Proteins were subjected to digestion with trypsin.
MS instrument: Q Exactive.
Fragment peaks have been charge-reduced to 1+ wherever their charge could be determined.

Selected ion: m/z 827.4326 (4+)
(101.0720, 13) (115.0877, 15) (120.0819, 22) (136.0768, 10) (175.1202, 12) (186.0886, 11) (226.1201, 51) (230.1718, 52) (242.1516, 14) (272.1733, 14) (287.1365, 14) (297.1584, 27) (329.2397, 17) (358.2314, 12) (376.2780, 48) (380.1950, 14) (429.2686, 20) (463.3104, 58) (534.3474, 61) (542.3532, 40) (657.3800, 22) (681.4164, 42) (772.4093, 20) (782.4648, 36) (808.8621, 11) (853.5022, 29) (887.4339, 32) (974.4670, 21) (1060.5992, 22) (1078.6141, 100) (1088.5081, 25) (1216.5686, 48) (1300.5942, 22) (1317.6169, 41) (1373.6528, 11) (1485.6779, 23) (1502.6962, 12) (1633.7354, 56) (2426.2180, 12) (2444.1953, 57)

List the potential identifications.
[+229.1629]-QAIDDDSNQTGQMVAALAGLPQATFASK[+229.1629]
Confidence: high
Next best: none

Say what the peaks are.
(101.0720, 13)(imm(Q)) (115.0877, 15)(?) (120.0819, 22)(imm(F)) (136.0768, 10)(?) (175.1202, 12)(?) (186.0886, 11)(internal GQ) (226.1201, 51)(internal PQ) (230.1718, 52)(intact tag) (242.1516, 14)(internal VAA) (272.1733, 14)(?) (287.1365, 14)(internal QTG) (297.1584, 27)(internal PQA) (329.2397, 17)(?) (358.2314, 12)(b1) (376.2780, 48)(y1) (380.1950, 14)(?) (429.2686, 20)(b2) (463.3104, 58)(y2) (534.3474, 61)(y3) (542.3532, 40)(b3) (657.3800, 22)(b4) (681.4164, 42)(y4) (772.4093, 20)(b5) (782.4648, 36)(y5) (808.8621, 11)(?) (853.5022, 29)(y6) (887.4339, 32)(b6) (974.4670, 21)(b7) (1060.5992, 22)(y8-18) (1078.6141, 100)(y8) (1088.5081, 25)(b8) (1216.5686, 48)(b9) (1300.5942, 22)(b10-17) (1317.6169, 41)(b10) (1373.6528, 11)(?) (1485.6779, 23)(b12-17) (1502.6962, 12)(b12) (1633.7354, 56)(b13) (2426.2180, 12)(?) (2444.1953, 57)(?)

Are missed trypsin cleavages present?
It has none.

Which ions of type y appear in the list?
y1, y2, y3, y4, y5, y6 and y8.

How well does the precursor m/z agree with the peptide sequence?
A theoretical m/z of 827.4315 puts the error at +1.4 ppm.

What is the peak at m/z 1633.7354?
m/z 1633.7354, ion b13, the first 13 residues (QAIDDDSNQTGQM), charge 1+.